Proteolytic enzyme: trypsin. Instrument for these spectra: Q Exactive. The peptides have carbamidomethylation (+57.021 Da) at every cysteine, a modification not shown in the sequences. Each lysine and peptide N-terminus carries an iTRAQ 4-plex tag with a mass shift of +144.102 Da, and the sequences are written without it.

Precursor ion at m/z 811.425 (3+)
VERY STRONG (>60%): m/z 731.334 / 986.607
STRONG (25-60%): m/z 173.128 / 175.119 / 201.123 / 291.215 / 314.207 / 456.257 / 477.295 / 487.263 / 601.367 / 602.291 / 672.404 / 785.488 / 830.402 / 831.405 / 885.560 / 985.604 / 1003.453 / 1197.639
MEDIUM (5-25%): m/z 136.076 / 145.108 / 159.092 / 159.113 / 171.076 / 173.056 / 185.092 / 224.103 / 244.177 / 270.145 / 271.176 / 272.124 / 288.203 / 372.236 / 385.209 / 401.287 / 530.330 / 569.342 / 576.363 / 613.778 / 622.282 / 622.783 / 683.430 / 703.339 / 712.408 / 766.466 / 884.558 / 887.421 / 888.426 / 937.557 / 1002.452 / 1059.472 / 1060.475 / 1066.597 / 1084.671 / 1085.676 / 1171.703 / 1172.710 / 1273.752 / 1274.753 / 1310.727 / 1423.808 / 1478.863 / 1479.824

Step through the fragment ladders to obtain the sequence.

The neutral mass calculated from the precursor m/z 811.425 and charge 3+ is 2431.253 Da.

Series: y; read from: C-terminus; start: water plus a proton (19.018):
y1 175.119: +156.101 = R
y2 288.203: +113.084 = L/I
y3 401.287: +113.084 = L/I
y4 530.330: +129.043 = E
y5 601.367: +71.037 = A
y6 672.404: +71.037 = A
y7 785.488: +113.084 = L/I
y8 884.558: +99.070 = V
y9 985.604: +101.046 = T
y10 1084.671: +99.067 = V
y11 1171.703: +87.032 = S
From the end of the y ladder to the whole peptide (MH+): 1260.56 = unidentified residues

b ions read from the N-terminal end; the starting point is a proton (1.007):
b1 244.177: +243.170 = V with the terminal +144.10
b2 372.236: +128.059 = Q
b3 487.263: +115.027 = D
b4 602.291: +115.028 = D
b5 731.334: +129.043 = E
b6 830.402: +99.068 = V
b7 887.421: +57.019 = G
b8 1002.452: +115.031 = D
b9 1059.472: +57.020 = G

From b 1059.472, y 1171.703 and the neutral mass: 202.09 = possibly A + M, or T + T (order not shown)

What the steps support is VQDDEVGDG[202.09]SVTVLAAELLR; they leave the rest open. Leu and Ile weigh the same, so both are written L.

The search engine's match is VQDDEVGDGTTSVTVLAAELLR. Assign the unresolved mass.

- TT: calculated 202.095, observed 202.09
Its calculated mass is 2431.256 Da, and the precursor gives 2431.253.

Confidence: very strong, 99%
Annotation:
- y1, 175.119
- y2, 288.203
- y3, 401.287
- y4, 530.330
- y5, 601.367
- y6, 672.404
- y7, 785.488
- y8, 884.558
- y9, 985.604
- y10, 1084.671
- y11, 1171.703
- b1, 244.177
- b2, 372.236
- b3, 487.263
- b4, 602.291
- b5, 731.334
- b6, 830.402
- b7, 887.421
- b8, 1002.452
- b9, 1059.472
- y2-NH3, 271.176
- a5, 703.339
- GD internal, 173.056
- VT-CO internal, 173.128
- VT internal, 201.123
- VGD internal, 272.124
- TVL internal, 314.207
- LAAE internal, 385.209
- intact tag, 145.108
- b6 M+1, 831.405
- b7 M+1, 888.426
- b8 M+1, 1003.453
- b9 M+1, 1060.475